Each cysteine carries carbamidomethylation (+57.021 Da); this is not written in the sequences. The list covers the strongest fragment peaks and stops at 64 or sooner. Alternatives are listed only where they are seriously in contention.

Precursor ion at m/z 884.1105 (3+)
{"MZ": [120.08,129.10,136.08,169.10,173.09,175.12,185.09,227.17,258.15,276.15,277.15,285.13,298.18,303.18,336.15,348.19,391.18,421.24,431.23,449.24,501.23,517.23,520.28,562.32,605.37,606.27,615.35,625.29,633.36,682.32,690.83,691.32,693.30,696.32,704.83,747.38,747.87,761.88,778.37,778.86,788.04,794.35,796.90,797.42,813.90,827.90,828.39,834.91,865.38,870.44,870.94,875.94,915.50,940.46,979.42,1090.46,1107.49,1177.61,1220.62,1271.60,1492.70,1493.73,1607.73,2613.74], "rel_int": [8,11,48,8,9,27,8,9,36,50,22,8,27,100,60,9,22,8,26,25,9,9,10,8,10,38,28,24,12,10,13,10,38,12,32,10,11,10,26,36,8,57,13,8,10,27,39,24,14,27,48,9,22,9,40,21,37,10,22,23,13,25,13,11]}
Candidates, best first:
* TAYLLAPSIISGDQIQNATSGMDQR [confident, 99%]
Modifications: none
Precursor error: +1.1 ppm
Protein: Protein translocase subunit SecD (secD, P9WGP1)
Location: 259-283
Protein's organism: Mycobacterium tuberculosis
Stretches of unproven order: T1-A2, P7-I15, G21-D23
Identified fragments:
m/z 175.12: y1 +R
m/z 303.18: y2 +Q
m/z 606.27: y5 +GMD
m/z 693.30: y6 +S
m/z 794.35: y7 +T
m/z 865.38: y8 +A
m/z 979.42: y9 +N
m/z 1107.49: y10 +Q
m/z 173.09: b2 +TA
m/z 336.15: b3 +Y
m/z 449.24: b4 +L
m/z 562.32: b5 +L
m/z 633.36: b6 +A
m/z 1090.46: y10-NH3
m/z 431.23: b4-H2O
m/z 615.35: b6-H2O
m/z 421.24: a4
m/z 605.37: a6
m/z 169.10: internal AP
m/z 185.09: internal PS
m/z 227.17: internal LL
m/z 258.15: internal ISG
m/z 277.15: internal YL
m/z 298.18: internal PSI
m/z 348.19: internal AYL
m/z 136.08: imm Y

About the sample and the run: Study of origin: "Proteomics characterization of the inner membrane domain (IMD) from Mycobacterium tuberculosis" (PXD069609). Sample origin: Mycobacterium tuberculosis TBR27. Sample conditions: material: inner membrane domain fraction; medium: Middlebrook 7H9 with OADC. Digestion of the proteins employed trypsin. Run on Q Exactive.